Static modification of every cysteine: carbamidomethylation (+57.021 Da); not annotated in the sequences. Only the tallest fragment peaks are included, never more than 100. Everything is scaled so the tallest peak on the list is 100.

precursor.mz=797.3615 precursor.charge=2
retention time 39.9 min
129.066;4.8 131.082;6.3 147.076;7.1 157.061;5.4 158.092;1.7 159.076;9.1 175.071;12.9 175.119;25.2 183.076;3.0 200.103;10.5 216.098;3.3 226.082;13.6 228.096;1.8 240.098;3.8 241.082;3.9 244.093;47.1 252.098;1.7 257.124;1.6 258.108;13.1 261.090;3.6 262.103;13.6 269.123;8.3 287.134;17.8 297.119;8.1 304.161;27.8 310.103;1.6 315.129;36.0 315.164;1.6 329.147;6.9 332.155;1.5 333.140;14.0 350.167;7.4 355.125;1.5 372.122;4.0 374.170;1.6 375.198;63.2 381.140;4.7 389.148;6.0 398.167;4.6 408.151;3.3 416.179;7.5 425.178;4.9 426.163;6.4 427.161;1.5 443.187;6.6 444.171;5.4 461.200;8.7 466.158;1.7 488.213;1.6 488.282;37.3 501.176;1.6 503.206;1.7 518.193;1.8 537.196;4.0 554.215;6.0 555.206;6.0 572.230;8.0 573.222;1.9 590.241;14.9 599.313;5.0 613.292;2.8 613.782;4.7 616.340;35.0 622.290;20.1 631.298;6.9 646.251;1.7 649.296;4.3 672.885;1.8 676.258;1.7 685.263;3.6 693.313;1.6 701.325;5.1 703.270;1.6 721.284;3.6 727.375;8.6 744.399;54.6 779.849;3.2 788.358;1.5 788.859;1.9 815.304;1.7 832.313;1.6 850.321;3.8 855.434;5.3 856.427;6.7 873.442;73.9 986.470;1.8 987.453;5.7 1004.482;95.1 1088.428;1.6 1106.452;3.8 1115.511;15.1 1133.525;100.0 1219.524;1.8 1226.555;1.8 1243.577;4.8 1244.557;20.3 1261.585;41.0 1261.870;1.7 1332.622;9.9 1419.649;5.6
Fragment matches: 175.12 (y1 +R) | 304.16 (y2 +E) | 375.20 (y3 +A) | 488.28 (y4 +L) | 616.34 (y5 +Q) | 744.40 (y6 +Q) | 873.44 (y7 +E) | 1004.48 (y8 +M) | 1133.53 (y9 +E) | 1261.59 (y10 +Q) | 631.30 (y10²⁺) | 1332.62 (y11 +A) | 1419.65 (y12 +S) | 175.07 (b2 +SS) | 262.10 (b3 +S) | 333.14 (b4 +A) | 461.20 (b5 +Q) | 590.24 (b6 +E) | 721.28 (b7 +M) | 850.32 (b8 +E) | 1219.52 (b11 +QQL) | 158.09 (y1-NH3) | 287.13 (y2-NH3) | 599.31 (y5-NH3) | 727.38 (y6-NH3) | 855.43 (y7-H2O) | 986.47 (y8-H2O) | 987.45 (y8-NH3) | 1115.51 (y9-H2O) | 1243.58 (y10-H2O) | 1244.56 (y10-NH3) | 622.29 (y10-H2O²⁺) | 701.33 (y12-H2O²⁺) | 157.06 (b2-H2O) | 244.09 (b3-H2O) | 315.13 (b4-H2O) | 443.19 (b5-H2O) | 444.17 (b5-NH3) | 572.23 (b6-H2O) | 703.27 (b7-H2O) | 832.31 (b8-H2O) | 1088.43 (b10-H2O) | 147.08 (a2) | 788.36 (parent-H2O²⁺) | 131.08 (int SA-CO) | 159.08 (int SA) | 200.10 (int AQ) | 240.10 (int QE-H2O) | 257.12 (int QQ) | 258.11 (int QE) | 261.09 (int EM) | 329.15 (int AQE) | 389.15 (int QEM) | 416.18 (int SAQE) | 518.19 (int QEME) | 788.86 (parent-H2O²⁺ M+1)
Peptide: SSSAQEMEQQLAER
P(correct): 99%
Lower-ranked matches: none close
Modifications: none
Molecular formula: C62H104N20O27S
Mass error: -1.0 ppm
Share of listed intensity explained: 86%
Bond coverage: 12 of 13

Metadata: Origin (species): Homo sapiens. Note that fragmentation was by HCD.